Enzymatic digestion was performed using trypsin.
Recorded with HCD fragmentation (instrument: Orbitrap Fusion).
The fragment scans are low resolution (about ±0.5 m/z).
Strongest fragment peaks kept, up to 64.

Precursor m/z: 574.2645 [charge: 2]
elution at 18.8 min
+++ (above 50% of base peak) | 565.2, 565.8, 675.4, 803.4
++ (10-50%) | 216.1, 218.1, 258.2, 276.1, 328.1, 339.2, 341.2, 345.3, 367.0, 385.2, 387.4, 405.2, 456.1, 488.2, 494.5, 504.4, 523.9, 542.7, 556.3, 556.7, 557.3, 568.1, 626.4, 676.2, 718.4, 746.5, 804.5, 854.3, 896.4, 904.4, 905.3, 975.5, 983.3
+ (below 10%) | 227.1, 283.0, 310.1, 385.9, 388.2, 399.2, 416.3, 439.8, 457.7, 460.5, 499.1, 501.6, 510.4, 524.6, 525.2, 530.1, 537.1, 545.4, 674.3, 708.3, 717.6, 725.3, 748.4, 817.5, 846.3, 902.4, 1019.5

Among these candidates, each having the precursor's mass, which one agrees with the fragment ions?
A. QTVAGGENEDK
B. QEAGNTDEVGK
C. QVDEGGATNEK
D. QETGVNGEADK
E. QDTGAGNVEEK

The peptide is QDTGAGNVEEK (E).

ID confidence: very strong, 99%
Peaks accounted for: 276.1 = y2, 405.2 = y3, 504.4 = y4, 675.4 = y6, 746.5 = y7, 803.4 = y8, 904.4 = y9, 1019.5 = y10, 510.4 = y10(2+), 345.3 = b3, 530.1 = b6, 258.2 = y2-H2O, 227.1 = b2-NH3, 328.1 = b3-NH3, 385.2 = b4-NH3, 725.3 = b8-H2O, 854.3 = b9-H2O, 983.3 = b10-H2O, 216.1 = a2, 565.2 = p-H2O(2+), 676.2 = y6+i, 804.5 = y8+i, 905.3 = y9+i